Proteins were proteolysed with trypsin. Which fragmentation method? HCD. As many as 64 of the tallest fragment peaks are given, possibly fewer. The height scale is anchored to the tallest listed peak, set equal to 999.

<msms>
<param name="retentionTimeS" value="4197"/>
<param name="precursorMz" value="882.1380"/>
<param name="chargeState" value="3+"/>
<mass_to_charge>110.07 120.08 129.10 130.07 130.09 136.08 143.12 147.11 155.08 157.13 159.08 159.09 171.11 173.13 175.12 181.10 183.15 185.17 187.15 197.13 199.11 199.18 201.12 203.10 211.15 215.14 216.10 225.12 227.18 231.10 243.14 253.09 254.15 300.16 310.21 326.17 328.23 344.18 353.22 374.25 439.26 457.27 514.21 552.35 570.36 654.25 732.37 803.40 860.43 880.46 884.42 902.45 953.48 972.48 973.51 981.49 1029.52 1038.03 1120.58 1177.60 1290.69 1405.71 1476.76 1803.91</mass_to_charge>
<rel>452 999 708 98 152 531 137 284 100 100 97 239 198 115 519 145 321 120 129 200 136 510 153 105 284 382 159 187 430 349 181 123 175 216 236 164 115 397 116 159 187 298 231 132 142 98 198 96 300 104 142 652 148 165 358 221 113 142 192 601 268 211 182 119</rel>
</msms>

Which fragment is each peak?
- immonium F, 120.08
- y16 2+, 902.45
- y10, 1177.60
- y1, 175.12
- a2, 199.18
- b2, 227.18
- LTE internal, 344.18
- LT internal, 215.14
- y8, 973.51
- TE internal, 231.10
- y7, 860.43
- b4, 457.27
- y11, 1290.69
- b3-H2O, 310.21
- PTEAD internal, 514.21
- y18 2+, 981.49
- TPT internal, 300.16
- y12, 1405.71
- LT-H2O internal, 197.13
- y6, 732.37
- LG internal, 171.11
- y9, 1120.58
- b4-H2O, 439.26
- EL-H2O internal, 225.12
- y13, 1476.76
- EL internal, 243.14
- y18-H2O 2+, 972.48
- LTE-H2O internal, 326.17
- y3, 374.25
- TP-H2O internal, 181.10
- b5, 570.36
- y19 2+, 1038.03
- LG-CO internal, 143.12
- TP internal, 199.11
- b5-H2O, 552.35
- LT-CO internal, 187.15
- y16, 1803.91
- b3, 328.23
- y19-NH3 2+, 1029.52
- TE-CO internal, 203.10
- GT internal, 159.08
- y14 2+, 803.40

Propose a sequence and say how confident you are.
LLTELLGTPTEADLGFLQNEDAKR [0.90]

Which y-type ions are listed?
y1, y3, y6, y7, y8, y9, y10, y11, y12, y13, y14, y16, y18 and y19.

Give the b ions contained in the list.
b2, b3, b4 and b5.

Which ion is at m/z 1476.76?
That peak, m/z 1476.76, is y13: the last 13 residues (ADLGFLQNEDAKR), charge 1+.

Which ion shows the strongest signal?
The ion at m/z 120.08 is immonium F, corresponding to the immonium ion of phenylalanine.